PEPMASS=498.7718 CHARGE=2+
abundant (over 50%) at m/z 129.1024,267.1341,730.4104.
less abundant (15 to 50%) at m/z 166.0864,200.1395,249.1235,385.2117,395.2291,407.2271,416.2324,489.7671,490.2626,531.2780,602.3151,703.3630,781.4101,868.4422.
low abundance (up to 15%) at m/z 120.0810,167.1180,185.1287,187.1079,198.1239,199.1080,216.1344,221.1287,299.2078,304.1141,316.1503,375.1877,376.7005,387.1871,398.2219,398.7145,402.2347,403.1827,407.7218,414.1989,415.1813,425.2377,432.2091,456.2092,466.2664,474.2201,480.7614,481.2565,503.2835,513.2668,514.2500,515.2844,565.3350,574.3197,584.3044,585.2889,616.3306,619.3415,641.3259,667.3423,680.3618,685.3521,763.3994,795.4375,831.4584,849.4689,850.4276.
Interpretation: KSTDVAKTF - almost certain
Mods: none | Calculated monoisotopic mass: 995.5288 Da | Bonds covered: 8 of 8 | Protein match: Plastin-2 (LCP1, P13796) | Protein positions: 82-90 | Neutral mass: 995.529 Da | Stretches of unproven order: none
What each peak is:
120.0810 immonium F
166.0864 y(1)
198.1239 b(2)-H2O
199.1080 b(2)-NH3
200.1395 internal AK
216.1344 b(2)
249.1235 y(2)-H2O
267.1341 y(2)
299.2078 internal VAK
304.1141 internal STD
316.1503 internal TDV
387.1871 internal TDVA
395.2291 y(3)
403.1827 internal STDV
407.2271 b(8)-H2O++
407.7218 b(8)-NH3++
414.1989 b(4)-H2O
415.1813 b(4)-NH3
416.2324 b(8)++
432.2091 b(4)
466.2664 y(4)
489.7671 prec-H2O++
490.2626 prec-NH3++
503.2835 a(5)
513.2668 b(5)-H2O
514.2500 b(5)-NH3
531.2780 b(5)
565.3350 y(5)
574.3197 a(6)
584.3044 b(6)-H2O
585.2889 b(6)-NH3
602.3151 b(6)
680.3618 y(6)
730.4104 b(7)
763.3994 y(7)-H2O
781.4101 y(7)
831.4584 b(8)
850.4276 y(8)-H2O
868.4422 y(8)

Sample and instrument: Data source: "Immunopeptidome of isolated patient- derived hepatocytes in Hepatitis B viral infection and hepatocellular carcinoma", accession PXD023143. Sample species: Homo sapiens. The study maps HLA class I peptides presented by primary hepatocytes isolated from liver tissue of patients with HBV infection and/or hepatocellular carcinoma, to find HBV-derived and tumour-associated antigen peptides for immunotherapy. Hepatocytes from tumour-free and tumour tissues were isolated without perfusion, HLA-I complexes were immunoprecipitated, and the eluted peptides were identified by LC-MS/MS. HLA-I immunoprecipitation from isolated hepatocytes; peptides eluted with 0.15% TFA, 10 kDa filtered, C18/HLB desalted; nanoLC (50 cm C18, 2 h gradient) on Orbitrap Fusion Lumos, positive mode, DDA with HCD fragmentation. Conditions of this sample: extract: HLA-I bound peptides (immunoprecipitation). The peptides were measured without protease digestion. Instrument used: Orbitrap Fusion Lumos. Fragmentation used: HCD.